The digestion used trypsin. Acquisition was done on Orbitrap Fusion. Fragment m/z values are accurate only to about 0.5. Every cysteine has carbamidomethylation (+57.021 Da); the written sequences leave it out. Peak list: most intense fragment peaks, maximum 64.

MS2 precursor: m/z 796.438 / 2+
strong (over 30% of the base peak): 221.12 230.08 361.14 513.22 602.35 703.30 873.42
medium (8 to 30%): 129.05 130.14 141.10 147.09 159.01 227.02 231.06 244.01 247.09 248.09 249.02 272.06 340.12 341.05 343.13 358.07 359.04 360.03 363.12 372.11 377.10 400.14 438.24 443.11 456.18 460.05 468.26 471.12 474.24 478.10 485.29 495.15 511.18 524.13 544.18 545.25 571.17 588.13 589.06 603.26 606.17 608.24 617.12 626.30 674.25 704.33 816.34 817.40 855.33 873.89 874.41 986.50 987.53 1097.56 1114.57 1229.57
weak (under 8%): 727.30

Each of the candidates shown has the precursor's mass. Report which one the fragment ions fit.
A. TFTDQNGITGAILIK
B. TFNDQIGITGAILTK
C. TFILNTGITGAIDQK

Choose B, TFNDQIGITGAILTK. The number of matched b and y ions is 4 for A, 16 for B and 3 for C.

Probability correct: 99%
Fragment assignments:
y1-18 129.05
y1 147.09
a2 221.12
y2-18 230.08
y2 248.09
b2 249.02
y3-18 or y7-18^2 343.13
y3 361.14
b3 363.12
y4-18 456.18
b4-18 460.05
y4 474.24
b4 478.10
y5 545.25
b5-18 588.13
y6 602.35
y6+i 603.26
b5 606.17
y7 703.30
y7+i 704.33
y8 816.34
y9 873.42
y10 986.50
y10+i 987.53
y11-17 1097.56
y11 1114.57
y12 1229.57